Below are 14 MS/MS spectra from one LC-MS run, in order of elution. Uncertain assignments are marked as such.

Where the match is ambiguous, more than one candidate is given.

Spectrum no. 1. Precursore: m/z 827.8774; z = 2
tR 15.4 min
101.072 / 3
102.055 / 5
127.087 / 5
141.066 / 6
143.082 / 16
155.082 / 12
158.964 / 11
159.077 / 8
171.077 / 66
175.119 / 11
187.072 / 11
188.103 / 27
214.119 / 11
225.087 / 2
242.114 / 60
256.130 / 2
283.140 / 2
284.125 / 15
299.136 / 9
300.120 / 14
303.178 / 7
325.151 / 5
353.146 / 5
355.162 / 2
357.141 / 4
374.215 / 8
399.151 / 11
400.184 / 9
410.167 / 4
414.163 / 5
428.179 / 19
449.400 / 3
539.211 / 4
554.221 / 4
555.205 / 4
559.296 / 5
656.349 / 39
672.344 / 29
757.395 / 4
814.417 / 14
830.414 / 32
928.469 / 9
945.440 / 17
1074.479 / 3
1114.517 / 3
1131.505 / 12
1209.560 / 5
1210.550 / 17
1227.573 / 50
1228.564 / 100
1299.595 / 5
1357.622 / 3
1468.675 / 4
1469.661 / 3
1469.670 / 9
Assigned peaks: 175.119 = y1 +R | 303.178 = y3 +GA | 374.215 = y4 +A | 559.296 = y6 +GQ | 656.349 = y7 +P | 757.395 = y8 +T | 814.417 = y9 +G | 928.469 = y10 +N | 1114.517 = y12 +GE | 1227.573 = y13 +P(ox) | 1468.675 = y16 +P(ox)GA | 187.072 = b2 +GE | 300.120 = b3 +P(ox) | 357.141 = b4 +G | 428.179 = b5 +A | 1209.560 = y13-H2O | 1210.550 = y13-NH3 | 410.167 = b5-H2O | 159.077 = a2 | 400.184 = a5 | 242.114 = P(ox)GA internal | 256.130 = GTP internal | 283.140 = PGQ internal | 299.136 = GAP(ox)G internal | 355.162 = P(ox)GAP(ox) internal | 414.163 = P(ox)GEN internal | 101.072 = Q immonium | 102.055 = E immonium
Candidates, best first:
1. GEP(ox)GAP(ox)GENGTPGQAGAR: 75%
Neutral mass: 1653.740 Da

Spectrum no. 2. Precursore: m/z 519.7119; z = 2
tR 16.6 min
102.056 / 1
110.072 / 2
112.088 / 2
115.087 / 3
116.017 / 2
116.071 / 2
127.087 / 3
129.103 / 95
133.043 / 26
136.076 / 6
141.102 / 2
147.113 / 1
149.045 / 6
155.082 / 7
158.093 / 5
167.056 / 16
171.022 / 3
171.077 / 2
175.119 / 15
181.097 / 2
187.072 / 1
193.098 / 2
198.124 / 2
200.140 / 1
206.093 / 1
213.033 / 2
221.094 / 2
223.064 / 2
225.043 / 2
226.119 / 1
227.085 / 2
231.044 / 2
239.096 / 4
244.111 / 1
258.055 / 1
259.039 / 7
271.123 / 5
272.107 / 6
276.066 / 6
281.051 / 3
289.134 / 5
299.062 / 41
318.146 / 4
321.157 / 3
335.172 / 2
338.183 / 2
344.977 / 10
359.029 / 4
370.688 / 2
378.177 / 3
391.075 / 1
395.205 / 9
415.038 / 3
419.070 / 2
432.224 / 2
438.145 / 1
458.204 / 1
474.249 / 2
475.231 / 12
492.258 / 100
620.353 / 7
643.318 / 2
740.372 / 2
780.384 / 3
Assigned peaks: 175.119 = y1 +R | 338.183 = y2 +Y | 395.205 = y3 +G | 492.258 = y4 +P | 620.353 = y5 +K | 780.384 = y6 +C(cam) | 259.039 = b2 +C(pyrocam)D | 419.070 = b3 +C(cam) | 158.093 = y1-NH3 | 321.157 = y2-NH3 | 378.177 = y3-NH3 | 474.249 = y4-H2O | 475.231 = y4-NH3 | 116.017 = a1 | 231.044 = a2 | 391.075 = a3 | 318.146 = PGY internal | 112.088 = R-NH3 immonium | 133.043 = C(cam) immonium | 136.076 = Y immonium
Candidates, best first:
1. C(pyrocam)DC(cam)KPGYR: 75%
Neutral mass: 1037.409 Da

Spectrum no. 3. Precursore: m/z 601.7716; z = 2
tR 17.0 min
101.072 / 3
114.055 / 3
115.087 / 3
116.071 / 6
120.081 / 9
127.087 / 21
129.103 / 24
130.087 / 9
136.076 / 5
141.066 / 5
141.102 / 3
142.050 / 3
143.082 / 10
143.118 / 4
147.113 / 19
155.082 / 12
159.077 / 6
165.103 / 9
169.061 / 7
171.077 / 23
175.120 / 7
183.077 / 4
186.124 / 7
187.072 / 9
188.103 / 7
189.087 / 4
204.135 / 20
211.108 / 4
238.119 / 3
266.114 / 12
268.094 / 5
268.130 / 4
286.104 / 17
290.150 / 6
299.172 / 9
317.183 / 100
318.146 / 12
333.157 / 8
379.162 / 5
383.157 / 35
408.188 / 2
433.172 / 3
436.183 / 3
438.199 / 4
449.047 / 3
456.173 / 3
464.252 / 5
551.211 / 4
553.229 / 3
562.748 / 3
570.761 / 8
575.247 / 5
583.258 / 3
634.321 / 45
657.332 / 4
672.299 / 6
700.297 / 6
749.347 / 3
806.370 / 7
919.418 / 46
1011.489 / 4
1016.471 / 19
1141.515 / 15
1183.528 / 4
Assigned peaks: 147.113 = y1 +K | 204.135 = y2 +G | 317.183 = y3 +P(ox) | 464.252 = y4 +F | 634.321 = y6 +P(ox)G | 749.347 = y7 +D | 806.370 = y8 +G | 919.418 = y9 +P(ox) | 1016.471 = y10 +P | 187.072 = b2 +EG | 129.103 = y1-H2O | 130.087 = y1-NH3 | 186.124 = y2-H2O | 299.172 = y3-H2O | 169.061 = b2-H2O | 266.114 = b3-H2O | 379.162 = b4-H2O | 436.183 = b5-H2O | 551.211 = b6-H2O | 159.077 = a2 | 127.087 = GP-CO internal | 143.082 = P(ox)G-CO internal | 155.082 = GP internal | 171.077 = P(ox)G internal | 211.108 = PP(ox) internal | 268.130 = GPP(ox) internal | 286.104 = P(ox)GD internal | 318.146 = P(ox)GF internal | 383.157 = PP(ox)GD internal | 433.172 = DP(ox)GF internal | 456.173 = P(ox)GDP(ox)G internal | 553.229 = PP(ox)GDP(ox)G internal | 120.081 = F immonium
Candidates, best first:
1. EGPP(ox)GDP(ox)GFP(ox)GK: 75%
Neutral mass: 1201.529 Da

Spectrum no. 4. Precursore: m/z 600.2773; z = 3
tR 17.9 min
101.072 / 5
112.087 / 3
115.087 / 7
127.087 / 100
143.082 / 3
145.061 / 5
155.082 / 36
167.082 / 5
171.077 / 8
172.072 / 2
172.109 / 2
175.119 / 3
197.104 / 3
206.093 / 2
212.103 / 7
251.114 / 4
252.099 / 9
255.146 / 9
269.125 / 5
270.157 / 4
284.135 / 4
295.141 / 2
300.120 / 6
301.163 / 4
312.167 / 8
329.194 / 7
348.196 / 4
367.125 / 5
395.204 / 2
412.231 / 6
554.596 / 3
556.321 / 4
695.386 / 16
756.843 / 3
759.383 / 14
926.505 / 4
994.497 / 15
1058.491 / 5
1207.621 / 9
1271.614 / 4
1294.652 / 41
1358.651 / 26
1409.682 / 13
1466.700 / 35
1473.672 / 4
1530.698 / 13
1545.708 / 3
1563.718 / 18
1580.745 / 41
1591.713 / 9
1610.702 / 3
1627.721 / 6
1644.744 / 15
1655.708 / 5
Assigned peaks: 175.119 = y1 +R | 329.194 = y3 +GP | 759.383 = y7 | 1058.491 = y10 +P(ox)GE | 1271.614 = y12 +GR | 1358.651 = y13 +S | 1473.672 = y14 +D | 1530.698 = y15 +G | 1644.744 = y16 +N | 155.082 = b2 +GP | 269.125 = b3 +N | 255.146 = y2-NH3 | 312.167 = y3-NH3 | 412.231 = y4-CH4SO | 695.386 = y7-CH4SO | 994.497 = y10-CH4SO | 1207.621 = y12-CH4SO | 1294.652 = y13-CH4SO | 1409.682 = y14-CH4SO | 1466.700 = y15-CH4SO | 756.843 = y15-H2O++ | 1580.745 = y16-CH4SO | 1627.721 = y16-NH3 | 251.114 = b3-H2O | 252.099 = b3-NH3 | 127.087 = a2 | 143.082 = P(ox)G-CO internal | 145.061 = SG internal | 171.077 = P(ox)G internal | 172.072 = NG internal | 212.103 = PN internal | 270.157 = RP(ox) internal | 300.120 = P(ox)GE internal | 301.163 = SGR internal | 112.087 = R-NH3 immonium
Candidates, best first:
1. GPNGDSGRP(ox)GEP(ox)GLM(ox)GPR: 70%
Neutral mass: 1797.810 Da

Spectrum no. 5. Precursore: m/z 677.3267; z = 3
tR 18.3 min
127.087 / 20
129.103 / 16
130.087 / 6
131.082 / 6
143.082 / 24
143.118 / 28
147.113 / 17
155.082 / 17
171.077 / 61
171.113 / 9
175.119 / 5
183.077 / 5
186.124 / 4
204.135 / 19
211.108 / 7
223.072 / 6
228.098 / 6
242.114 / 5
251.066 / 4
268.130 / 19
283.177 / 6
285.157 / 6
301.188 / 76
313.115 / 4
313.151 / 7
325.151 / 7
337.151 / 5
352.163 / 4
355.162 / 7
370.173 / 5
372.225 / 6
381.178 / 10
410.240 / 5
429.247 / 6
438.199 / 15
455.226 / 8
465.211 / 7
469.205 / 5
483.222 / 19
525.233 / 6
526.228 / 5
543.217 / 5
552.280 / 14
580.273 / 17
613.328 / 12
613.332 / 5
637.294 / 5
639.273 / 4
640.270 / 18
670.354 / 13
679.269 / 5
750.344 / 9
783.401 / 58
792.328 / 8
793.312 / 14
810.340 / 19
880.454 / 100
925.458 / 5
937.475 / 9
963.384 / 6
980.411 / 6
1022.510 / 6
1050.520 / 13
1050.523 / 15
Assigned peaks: 147.113 = y1 +K | 204.135 = y2 +G | 301.188 = y3 +P | 372.225 = y4 +A | 429.247 = y5 +G | 613.328 = y7 +PS | 670.354 = y8 +G | 783.401 = y9 +P(ox) | 880.454 = y10 +P | 937.475 = y11 +G | 1050.520 = y12 +P(ox) | 171.113 = b2 +GL | 129.103 = y1-H2O | 130.087 = y1-NH3 | 186.124 = y2-H2O | 283.177 = y3-H2O | 143.118 = a2 | 127.087 = GP-CO internal | 143.082 = P(ox)G-CO internal | 155.082 = GP internal | 171.077 = P(ox)G internal | 211.108 = PP(ox) internal | 228.098 = NP(ox) internal | 242.114 = GPS internal | 268.130 = P(ox)GP internal | 313.151 = PSGA internal | 325.151 = GPP(ox)G internal | 355.162 = PP(ox)GS internal | 381.178 = P(ox)GPP(ox) internal | 438.199 = P(ox)GPP(ox)G internal | 469.205 = PP(ox)GSN internal | 483.222 = P(ox)GPSGA internal | 525.233 = P(ox)GPP(ox)GS internal | 526.228 = PP(ox)GSNG internal | 543.217 = P(ox)GSNGN internal
Candidates, best first:
1. GLP(ox)GPP(ox)GSNGNP(ox)GPP(ox)GPSGAPGK: 65%
Neutral mass: 2028.958 Da

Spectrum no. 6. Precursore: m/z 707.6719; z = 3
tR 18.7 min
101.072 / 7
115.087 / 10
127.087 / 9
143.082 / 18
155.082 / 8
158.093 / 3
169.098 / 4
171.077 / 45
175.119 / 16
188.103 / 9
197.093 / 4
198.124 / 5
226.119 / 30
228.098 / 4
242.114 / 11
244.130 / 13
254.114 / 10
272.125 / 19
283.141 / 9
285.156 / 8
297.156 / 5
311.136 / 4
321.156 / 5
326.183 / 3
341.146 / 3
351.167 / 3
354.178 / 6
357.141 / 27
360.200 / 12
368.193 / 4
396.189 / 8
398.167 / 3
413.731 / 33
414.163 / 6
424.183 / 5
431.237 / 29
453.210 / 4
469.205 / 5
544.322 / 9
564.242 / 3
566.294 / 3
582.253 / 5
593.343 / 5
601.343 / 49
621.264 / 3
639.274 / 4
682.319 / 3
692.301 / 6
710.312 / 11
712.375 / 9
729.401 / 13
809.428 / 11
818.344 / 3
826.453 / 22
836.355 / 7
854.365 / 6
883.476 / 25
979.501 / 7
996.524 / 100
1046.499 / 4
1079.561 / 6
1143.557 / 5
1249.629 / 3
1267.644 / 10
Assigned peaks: nothing assigned
Candidates, best first: not identified
Neutral mass: 2119.994 Da

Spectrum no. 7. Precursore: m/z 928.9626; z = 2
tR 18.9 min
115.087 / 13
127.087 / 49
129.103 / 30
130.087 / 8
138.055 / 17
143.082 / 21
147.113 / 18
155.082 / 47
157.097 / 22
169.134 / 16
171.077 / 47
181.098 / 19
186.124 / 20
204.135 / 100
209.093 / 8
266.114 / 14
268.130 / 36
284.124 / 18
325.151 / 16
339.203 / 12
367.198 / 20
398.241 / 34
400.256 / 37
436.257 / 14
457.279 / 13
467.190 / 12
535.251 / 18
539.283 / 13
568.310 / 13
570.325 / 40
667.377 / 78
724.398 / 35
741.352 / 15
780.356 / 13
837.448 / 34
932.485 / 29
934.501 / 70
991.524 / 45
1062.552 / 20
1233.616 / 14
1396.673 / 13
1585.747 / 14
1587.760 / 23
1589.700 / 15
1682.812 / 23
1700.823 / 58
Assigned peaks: 147.113 = y1 +K | 204.135 = y2 +G | 400.256 = y4 +PV | 457.279 = y5 +G | 570.325 = y6 +P(ox) | 667.377 = y7 +P | 724.398 = y8 +G | 837.448 = y9 +P(ox) | 934.501 = y10 +P | 991.524 = y11 +G | 1062.552 = y12 +A | 1233.616 = y14 +GN | 1700.823 = y19 | 157.097 = b2 +VG | 130.087 = y1-NH3 | 186.124 = y2-H2O | 1682.812 = y19-H2O | 129.103 = a2 | 127.087 = GP-CO internal | 143.082 = GP(ox)-CO internal | 155.082 = GP internal | 171.077 = GP(ox) internal | 268.130 = P(ox)GP internal | 284.124 = GP(ox)P(ox) internal | 325.151 = GPP(ox)G internal | 367.198 = P(ox)GPV internal | 535.251 = PP(ox)GPP(ox)G internal
Candidates, best first:
1. VGP(ox)P(ox)GPSGNAGPP(ox)GPP(ox)GPVGK: 40%
2. VGPP(ox)GP(ox)SGNAGPP(ox)GPP(ox)GPVGK: 30%
Same sequence; the site is what is uncertain.
Neutral mass: 1855.911 Da

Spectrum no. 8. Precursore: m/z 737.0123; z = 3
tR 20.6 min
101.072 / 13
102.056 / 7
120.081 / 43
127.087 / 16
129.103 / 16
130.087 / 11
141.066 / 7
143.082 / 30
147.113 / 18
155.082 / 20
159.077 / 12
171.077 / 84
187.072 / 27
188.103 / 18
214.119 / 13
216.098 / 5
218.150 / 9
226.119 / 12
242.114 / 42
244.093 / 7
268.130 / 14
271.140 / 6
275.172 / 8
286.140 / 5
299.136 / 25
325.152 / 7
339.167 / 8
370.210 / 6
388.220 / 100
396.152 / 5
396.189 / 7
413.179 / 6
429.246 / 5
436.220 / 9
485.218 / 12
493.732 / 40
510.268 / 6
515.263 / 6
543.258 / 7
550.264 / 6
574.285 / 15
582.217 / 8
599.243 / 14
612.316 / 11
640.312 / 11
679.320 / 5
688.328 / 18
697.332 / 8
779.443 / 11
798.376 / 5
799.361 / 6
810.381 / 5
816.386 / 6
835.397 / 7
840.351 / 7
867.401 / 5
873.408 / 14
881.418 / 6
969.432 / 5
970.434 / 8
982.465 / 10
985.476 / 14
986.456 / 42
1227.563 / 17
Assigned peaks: 147.113 = y1 +K | 218.150 = y2 +A | 275.172 = y3 +G | 388.220 = y4 +P(ox) | 574.285 = y6 +GE | 688.328 = y7 +N | 816.386 = y8 +Q | 873.408 = y9 +G | 986.456 = y10 +P(ox) | 493.732 = y10++ | 1227.563 = y13 +P(ox)GA | 187.072 = b2 +GE | 286.140 = b3 +V | 835.397 = b10 | 982.465 = b11 +F | 129.103 = y1-H2O | 130.087 = y1-NH3 | 370.210 = y4-H2O | 798.376 = y8-H2O | 799.361 = y8-NH3 | 969.432 = y10-NH3 | 485.218 = y10-NH3++ | 268.130 = b3-H2O | 325.152 = b4-H2O | 159.077 = a2 | 127.087 = GP-CO internal | 143.082 = P(ox)G-CO internal | 155.082 = GP internal | 171.077 = P(ox)G internal | 226.119 = GPA internal | 242.114 = P(ox)GA internal | 299.136 = P(ox)GQ internal | 339.167 = P(ox)GPA internal | 396.189 = P(ox)GPAG internal | 413.179 = P(ox)GQN internal | 436.220 = PP(ox)GPA internal | 543.258 = P(ox)GPAGF internal | 599.243 = P(ox)GQNGE internal | 101.072 = Q immonium | 102.056 = E immonium | 120.081 = F immonium
Candidates, best first:
1. GEVGPP(ox)GPAGFP(ox)GAP(ox)GQNGEP(ox)GAK: 60%
Neutral mass: 2208.015 Da

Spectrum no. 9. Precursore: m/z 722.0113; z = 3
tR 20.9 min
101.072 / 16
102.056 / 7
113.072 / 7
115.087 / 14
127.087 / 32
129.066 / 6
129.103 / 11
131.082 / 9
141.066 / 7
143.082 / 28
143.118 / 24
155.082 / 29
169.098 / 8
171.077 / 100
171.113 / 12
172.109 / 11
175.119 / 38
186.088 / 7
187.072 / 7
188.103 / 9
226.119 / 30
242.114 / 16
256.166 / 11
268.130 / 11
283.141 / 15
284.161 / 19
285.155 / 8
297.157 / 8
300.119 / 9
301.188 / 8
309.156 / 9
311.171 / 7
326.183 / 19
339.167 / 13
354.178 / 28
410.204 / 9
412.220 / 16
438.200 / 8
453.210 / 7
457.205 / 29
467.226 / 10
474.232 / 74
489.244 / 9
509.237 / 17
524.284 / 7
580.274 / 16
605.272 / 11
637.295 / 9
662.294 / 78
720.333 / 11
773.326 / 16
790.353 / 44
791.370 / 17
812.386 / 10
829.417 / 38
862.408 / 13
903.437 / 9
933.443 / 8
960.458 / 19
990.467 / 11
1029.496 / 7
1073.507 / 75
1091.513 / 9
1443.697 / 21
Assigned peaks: 175.119 = y1 +R | 474.232 = y4 +P(ox)GE | 605.272 = y5 +M | 662.294 = y6 +G | 790.353 = y7 +Q | 903.437 = y8 +L | 960.458 = y9 +G | 1073.507 = y10 +P(ox) | 155.082 = b2 +GP | 226.119 = b3 +A | 283.141 = b4 +G | 354.178 = b5 +A | 467.226 = b6 +P(ox) | 791.370 = b10 | 862.408 = b11 +A | 933.443 = b12 +A | 990.467 = b13 +G | 1091.513 = b14 +T | 457.205 = y4-NH3 | 773.326 = y7-NH3 | 127.087 = a2 | 326.183 = a5 | 115.087 = AA-CO internal | 129.066 = AG internal | 143.082 = AA internal | 143.118 = GL-CO internal | 169.098 = PA internal | 171.077 = P(ox)G internal | 171.113 = GL internal | 186.088 = QG internal | 187.072 = GE internal | 242.114 = GAP(ox) internal | 268.130 = P(ox)GP internal | 284.161 = P(ox)GL internal | 297.157 = PAGA internal | 300.119 = P(ox)GE internal | 339.167 = AP(ox)GP internal | 410.204 = PAGAP(ox) internal | 412.220 = P(ox)GLQ internal | 438.200 = P(ox)GPP(ox)G internal | 509.237 = P(ox)GPP(ox)GA internal | 101.072 = Q immonium | 102.056 = E immonium
Candidates, best first:
1. GPAGAP(ox)GPP(ox)GAAGTP(ox)GLQGMP(ox)GER: 50%
2. GPAGAP(ox)GP(ox)PGAAGTP(ox)GLQGMP(ox)GER: 20%
Same sequence; the site is what is uncertain.
Neutral mass: 2163.012 Da

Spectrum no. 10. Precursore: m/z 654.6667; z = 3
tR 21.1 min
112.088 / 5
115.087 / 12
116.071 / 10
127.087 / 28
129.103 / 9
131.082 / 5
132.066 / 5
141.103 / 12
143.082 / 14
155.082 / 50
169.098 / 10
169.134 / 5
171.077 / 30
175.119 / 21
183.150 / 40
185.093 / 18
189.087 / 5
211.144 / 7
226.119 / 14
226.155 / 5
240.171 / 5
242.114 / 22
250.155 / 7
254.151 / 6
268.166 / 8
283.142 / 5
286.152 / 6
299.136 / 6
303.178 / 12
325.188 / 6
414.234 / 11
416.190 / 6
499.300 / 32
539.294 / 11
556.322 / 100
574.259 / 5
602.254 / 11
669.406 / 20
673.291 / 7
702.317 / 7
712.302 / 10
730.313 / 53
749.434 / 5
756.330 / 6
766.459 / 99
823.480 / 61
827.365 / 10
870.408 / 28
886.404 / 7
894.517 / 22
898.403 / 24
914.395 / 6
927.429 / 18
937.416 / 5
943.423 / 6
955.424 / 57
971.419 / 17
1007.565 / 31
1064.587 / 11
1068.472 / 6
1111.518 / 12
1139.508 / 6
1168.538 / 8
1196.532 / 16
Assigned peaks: nothing assigned
Candidates, best first: not identified
Neutral mass: 1960.978 Da

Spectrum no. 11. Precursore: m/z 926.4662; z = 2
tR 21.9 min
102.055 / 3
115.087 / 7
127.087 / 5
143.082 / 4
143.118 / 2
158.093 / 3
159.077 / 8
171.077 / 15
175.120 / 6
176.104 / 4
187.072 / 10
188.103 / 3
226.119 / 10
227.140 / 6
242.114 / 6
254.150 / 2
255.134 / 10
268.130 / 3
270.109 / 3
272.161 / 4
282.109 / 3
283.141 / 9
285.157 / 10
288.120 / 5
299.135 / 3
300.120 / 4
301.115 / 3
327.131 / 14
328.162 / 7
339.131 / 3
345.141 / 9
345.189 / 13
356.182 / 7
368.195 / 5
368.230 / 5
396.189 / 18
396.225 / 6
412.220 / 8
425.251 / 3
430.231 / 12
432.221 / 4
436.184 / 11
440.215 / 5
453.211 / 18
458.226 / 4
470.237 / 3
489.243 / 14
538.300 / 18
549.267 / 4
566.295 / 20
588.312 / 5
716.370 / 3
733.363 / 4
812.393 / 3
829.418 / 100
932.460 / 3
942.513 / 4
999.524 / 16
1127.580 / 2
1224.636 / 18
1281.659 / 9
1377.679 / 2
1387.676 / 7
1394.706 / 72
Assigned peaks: 175.120 = y1 +R | 345.189 = y3 +P(ox)G | 432.221 = y4 +S | 489.243 = y5 +G | 588.312 = y6 +V | 716.370 = y8 +GA | 829.418 = y9 +P(ox) | 999.524 = y11 +GI | 1127.580 = y12 +Q | 1224.636 = y13 +P | 1281.659 = y14 +G | 1394.706 = y15 +P(ox) | 187.072 = b2 +GE | 288.120 = b3 +T | 345.141 = b4 +G | 458.226 = b5 +L | 158.093 = y1-NH3 | 328.162 = y3-NH3 | 812.393 = y9-NH3 | 1377.679 = y15-NH3 | 270.109 = b3-H2O | 327.131 = b4-H2O | 440.215 = b5-H2O | 159.077 = a2 | 430.231 = a5 | 143.082 = P(ox)G-CO internal | 171.077 = P(ox)G internal | 226.119 = PQ internal | 227.140 = LP(ox) internal | 242.114 = P(ox)GA internal | 254.150 = TGL-H2O internal | 268.130 = P(ox)GP internal | 272.161 = TGL internal | 283.141 = GPQ internal | 285.157 = GAVG internal | 396.189 = P(ox)GPQ internal | 396.225 = PQGI internal | 412.220 = QGIP(ox) internal | 453.211 = P(ox)GPQG internal | 566.295 = P(ox)GPQGI internal | 102.055 = E immonium
Candidates, best first:
1. GETGLP(ox)GPQGIP(ox)GAVGSP(ox)GR: 75%
Neutral mass: 1850.918 Da

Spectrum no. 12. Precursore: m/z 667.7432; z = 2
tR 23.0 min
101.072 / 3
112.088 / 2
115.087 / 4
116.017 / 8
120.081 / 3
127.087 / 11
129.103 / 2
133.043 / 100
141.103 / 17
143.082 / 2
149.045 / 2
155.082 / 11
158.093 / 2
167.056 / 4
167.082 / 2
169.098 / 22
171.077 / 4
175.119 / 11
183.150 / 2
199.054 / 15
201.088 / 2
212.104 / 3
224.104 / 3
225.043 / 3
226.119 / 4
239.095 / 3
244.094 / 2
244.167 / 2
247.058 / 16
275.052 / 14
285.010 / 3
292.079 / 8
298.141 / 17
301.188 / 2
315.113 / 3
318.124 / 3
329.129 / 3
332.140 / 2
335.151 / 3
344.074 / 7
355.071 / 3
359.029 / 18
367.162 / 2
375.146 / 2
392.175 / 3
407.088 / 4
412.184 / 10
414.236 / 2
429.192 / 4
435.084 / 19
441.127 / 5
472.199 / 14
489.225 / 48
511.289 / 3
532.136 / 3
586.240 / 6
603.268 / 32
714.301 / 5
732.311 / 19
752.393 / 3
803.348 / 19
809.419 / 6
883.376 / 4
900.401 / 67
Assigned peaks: 175.119 = y1 +R | 335.151 = y2 +C(cam) | 392.175 = y3 +G | 489.225 = y4 +P | 603.268 = y5 +N | 732.311 = y6 +E | 803.348 = y7 +A | 900.401 = y8 +P | 275.052 = b2 +C(pyrocam)M | 435.084 = b3 +C(cam) | 532.136 = b4 +P | 158.093 = y1-NH3 | 318.124 = y2-NH3 | 375.146 = y3-NH3 | 472.199 = y4-NH3 | 586.240 = y5-NH3 | 714.301 = y6-H2O | 883.376 = y8-NH3 | 116.017 = a1 | 247.058 = a2 | 407.088 = a3 | 127.087 = PG-CO internal | 141.103 = PA-CO internal | 155.082 = PG internal | 169.098 = PA internal | 201.088 = AE internal | 212.104 = NP internal | 244.094 = EN internal | 292.079 = MC(cam) internal | 298.141 = PAE internal | 315.113 = PGC(cam) internal | 329.129 = C(cam)PA internal | 412.184 = PAEN internal | 112.088 = R-NH3 immonium | 133.043 = C(cam) immonium
Candidates, best first:
1. C(pyrocam)MC(cam)PAENPGC(cam)R: 75%
Neutral mass: 1333.472 Da

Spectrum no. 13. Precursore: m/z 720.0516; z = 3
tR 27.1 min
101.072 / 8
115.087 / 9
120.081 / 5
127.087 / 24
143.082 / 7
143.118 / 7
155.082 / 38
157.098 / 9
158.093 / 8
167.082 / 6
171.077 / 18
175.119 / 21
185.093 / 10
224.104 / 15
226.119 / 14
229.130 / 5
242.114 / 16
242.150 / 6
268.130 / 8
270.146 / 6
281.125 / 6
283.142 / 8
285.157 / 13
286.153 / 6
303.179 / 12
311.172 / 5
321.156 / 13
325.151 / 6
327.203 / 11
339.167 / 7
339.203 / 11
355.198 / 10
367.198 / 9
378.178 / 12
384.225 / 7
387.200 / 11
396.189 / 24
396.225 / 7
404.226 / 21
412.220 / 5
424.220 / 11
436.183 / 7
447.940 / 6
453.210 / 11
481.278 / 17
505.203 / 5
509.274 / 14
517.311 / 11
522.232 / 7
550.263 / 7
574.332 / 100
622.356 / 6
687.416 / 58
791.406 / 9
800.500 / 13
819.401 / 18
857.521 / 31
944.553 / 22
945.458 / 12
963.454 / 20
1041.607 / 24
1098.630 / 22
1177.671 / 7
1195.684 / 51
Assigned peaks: 175.119 = y1 +R | 303.179 = y3 +GA | 404.226 = y4 +T | 517.311 = y5 +I | 574.332 = y6 +G | 687.416 = y7 +I | 800.500 = y8 +L | 857.521 = y9 +G | 944.553 = y10 +S | 1041.607 = y11 +P | 1098.630 = y12 +G | 1195.684 = y13 +P | 242.114 = b3 +GSP | 963.454 = b11 | 158.093 = y1-NH3 | 229.130 = y2-NH3 | 286.153 = y3-NH3 | 387.200 = y4-NH3 | 1177.671 = y13-H2O | 224.104 = b3-H2O | 281.125 = b4-H2O | 522.232 = b6-H2O | 127.087 = PG-CO internal | 143.082 = GP(ox)-CO internal | 155.082 = PG internal | 157.098 = GV internal | 167.082 = SP-H2O internal | 171.077 = GP(ox) internal | 185.093 = SP internal | 268.130 = PGP(ox) internal | 270.146 = P(ox)GV internal | 283.142 = QGP internal | 311.172 = GVPG internal | 325.151 = GPP(ox)G internal | 339.167 = PGPS internal | 355.198 = PSGL internal | 367.198 = PP(ox)GV internal | 396.189 = PGP(ox)Q internal | 424.220 = P(ox)GVPG internal | 453.210 = PGP(ox)QG internal | 509.274 = PGPSGL internal | 550.263 = PGP(ox)QGP internal | 101.072 = Q immonium
Candidates, best first:
1. GSPGP(ox)QGPP(ox)GVPGPSGLIGITGAR: 30%
2. GSPGPQGP(ox)P(ox)GVPGPSGLIGITGAR: 25%
3. GSP(ox)GPQGPP(ox)GVPGPSGLIGITGAR: 15%
Same sequence; the site is what is uncertain.
Neutral mass: 2157.133 Da

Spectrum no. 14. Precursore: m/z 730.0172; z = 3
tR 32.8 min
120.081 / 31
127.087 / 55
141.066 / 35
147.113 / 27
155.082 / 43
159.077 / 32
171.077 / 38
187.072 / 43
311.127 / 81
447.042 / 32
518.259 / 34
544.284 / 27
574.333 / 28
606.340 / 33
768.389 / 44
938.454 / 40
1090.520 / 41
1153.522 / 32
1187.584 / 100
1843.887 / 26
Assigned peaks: 147.113 = y1 +K | 768.389 = y8 | 938.454 = y10 +P(ox)G | 518.259 = y11++ +P | 1843.887 = y20 | 187.072 = b2 +GE | 1153.522 = b13 | 159.077 = a2
Candidates, best first:
1. GETGPAGRP(ox)GEAGPP(ox)GPP(ox)GPAGEK: 30%
Neutral mass: 2187.030 Da

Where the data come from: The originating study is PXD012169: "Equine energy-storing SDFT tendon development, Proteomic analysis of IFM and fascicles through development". The biological source of the sample is Equus caballus. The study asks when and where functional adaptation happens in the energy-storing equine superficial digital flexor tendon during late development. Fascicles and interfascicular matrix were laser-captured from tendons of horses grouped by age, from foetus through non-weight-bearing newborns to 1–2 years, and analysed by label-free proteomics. Laser capture microdissection of frozen SDFT sections; RapiGest solubilisation, trypsin digestion; UltiMate 3000 nanoLC on a 1 h gradient coupled to Q Exactive; label-free quantification in PEAKS. Sample details: material: superficial digital flexor tendon interfascicular matrix; time: 0 days (not weight-bearing). Enzyme used for proteolysis: trypsin. The mass spectrometer used for acquisition was Q Exactive.